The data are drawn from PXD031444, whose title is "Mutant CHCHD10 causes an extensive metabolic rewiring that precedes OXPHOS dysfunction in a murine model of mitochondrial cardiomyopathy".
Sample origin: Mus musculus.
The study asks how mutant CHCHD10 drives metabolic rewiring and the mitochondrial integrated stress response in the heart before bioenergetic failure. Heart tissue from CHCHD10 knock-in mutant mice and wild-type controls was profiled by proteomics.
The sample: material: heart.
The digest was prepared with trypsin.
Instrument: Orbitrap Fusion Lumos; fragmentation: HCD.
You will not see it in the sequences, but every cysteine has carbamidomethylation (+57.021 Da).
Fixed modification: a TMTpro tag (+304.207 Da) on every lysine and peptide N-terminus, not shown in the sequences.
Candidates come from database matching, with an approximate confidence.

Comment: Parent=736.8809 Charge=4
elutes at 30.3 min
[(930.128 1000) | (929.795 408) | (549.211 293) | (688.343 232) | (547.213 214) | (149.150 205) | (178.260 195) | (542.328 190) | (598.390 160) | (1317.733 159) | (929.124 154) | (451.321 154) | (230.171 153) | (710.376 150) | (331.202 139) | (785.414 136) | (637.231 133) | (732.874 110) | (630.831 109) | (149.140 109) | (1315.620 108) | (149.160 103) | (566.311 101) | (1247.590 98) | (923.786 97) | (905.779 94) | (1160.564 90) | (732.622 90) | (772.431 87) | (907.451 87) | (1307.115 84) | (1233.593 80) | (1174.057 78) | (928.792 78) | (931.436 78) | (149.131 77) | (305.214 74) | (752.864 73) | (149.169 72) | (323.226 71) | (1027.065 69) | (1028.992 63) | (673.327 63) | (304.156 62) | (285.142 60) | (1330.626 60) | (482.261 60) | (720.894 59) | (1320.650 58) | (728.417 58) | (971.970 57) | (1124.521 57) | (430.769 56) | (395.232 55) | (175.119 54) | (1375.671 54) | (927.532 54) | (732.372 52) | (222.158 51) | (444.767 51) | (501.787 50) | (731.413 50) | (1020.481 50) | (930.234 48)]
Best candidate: RAEQVNEEDENQDRETVFK
Probability: 0.99
Modified residues: only the fixed ones | Mass error: +4.3 ppm | Explained intensity: 36% | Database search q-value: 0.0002 | From protein: Nexilin (Nexn, G4W8R4) | Position in protein: 146-164 | Protein's organism: Mus musculus | Stretches of unproven order: R1-E3, N11-D13, E15-T16
Fragment assignments: 305.21 [whole tag], 331.20 [b3^2], 395.23 [b4^2], 444.77 [b5^2], 451.32 [y1], 501.79 [b6^2], 542.33 [y6^2], 566.31 [b7^2], 598.39 [y2], 630.83 [b8^2], 673.33 [b14^3], 688.34 [b9^2], 720.89 [y9^2], 732.37 [parent-H2O^4], 732.62 [parent-NH3^4], 732.87 [parent-NH3^4 isotope], 752.86 [b10^2], 772.43 [b4-NH3], 785.41 [y10^2], 907.45 [y12^2], 931.44 [b13^2], 971.97 [y13^2], 1020.48 [y14-NH3^2], 1028.99 [y14^2], 1124.52 [b16^2], 1174.06 [b17^2], 1233.59 [y18-H2O^2], 1247.59 [b18^2], 1375.67 [b9]